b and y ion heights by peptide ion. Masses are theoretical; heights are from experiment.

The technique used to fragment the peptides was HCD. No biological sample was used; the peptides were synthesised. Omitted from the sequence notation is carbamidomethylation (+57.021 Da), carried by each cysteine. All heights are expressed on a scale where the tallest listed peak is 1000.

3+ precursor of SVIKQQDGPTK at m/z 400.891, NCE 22
(147.113, 10) y1
(187.108, 150) b2
(400.219, 290) b7(2+)
(402.235, 60) y4
(451.241, 140) y8(2+)
(507.783, 1000) y9(2+)
(517.262, 20) y5
(557.317, 30) y10(2+)
(645.320, 20) y6
(773.379, 80) y7

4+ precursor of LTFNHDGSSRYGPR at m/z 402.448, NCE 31
(175.119, 60) y1
(215.139, 90) b2
(272.172, 20) y2
(329.193, 70) y3
(368.198, 10) y6(2+)
(377.848, 440) y10(3+)
(411.714, 30) y7(2+)
(415.862, 310) y11(3+)
(440.225, 1000) y8(2+)
(464.885, 220) y12(3+)
(480.215, 20) b9(2+)
(492.257, 150) y4
(497.739, 710) y9(2+)
(498.568, 340) y13(3+)
(558.265, 60) b10(2+)
(566.268, 730) y10(2+)
(623.290, 990) y11(2+)
(696.824, 80) y12(2+)
(879.443, 30) y8

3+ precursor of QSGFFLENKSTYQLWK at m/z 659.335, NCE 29
(147.113, 340) y1
(216.098, 192) b2
(273.119, 43) b3
(333.192, 532) y2
(446.276, 128) y3
(527.290, 149) y8(2+)
(574.335, 106) y4
(584.311, 383) y9(2+)
(648.833, 489) y10(2+)
(705.375, 979) y11(2+)
(737.398, 234) y5
(778.909, 979) y12(2+)
(822.407, 64) b14(2+)
(838.446, 319) y6
(852.443, 128) y13(2+)
(880.954, 447) y14(2+)
(924.470, 340) y15(2+)
(925.478, 1000) y7
(1051.521, 43) b9
(1053.573, 106) y8
(1167.616, 106) y9
(1296.658, 106) y10

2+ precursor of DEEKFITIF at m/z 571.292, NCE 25
(166.086, 1000) y1
(245.077, 120) b2
(279.170, 260) y2
(374.119, 40) b3
(380.218, 40) y3
(432.211, 100) b7(2+)
(488.753, 20) b8(2+)
(502.214, 50) b4
(649.283, 90) b5
(762.367, 270) b6
(768.465, 50) y6
(863.415, 860) b7
(897.508, 120) y7
(976.499, 460) b8

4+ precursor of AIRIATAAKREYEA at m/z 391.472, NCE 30
(171.118, 205) b3(2+)
(185.128, 157) b2
(263.179, 36) b5(2+)
(341.230, 976) b3
(398.203, 133) y6(2+)
(433.722, 325) y7(2+)
(454.314, 494) b4
(460.253, 578) y12(3+)
(469.241, 554) y8(2+)
(491.944, 590) b13(3+)
(497.947, 1000) y13(3+)
(519.764, 603) y9(2+)
(525.351, 313) b5
(555.283, 289) y10(2+)
(591.359, 60) b11(2+)
(626.398, 313) b6
(667.305, 217) y5
(697.436, 120) b7
(795.400, 325) y6
(866.437, 422) y7
(937.474, 133) y8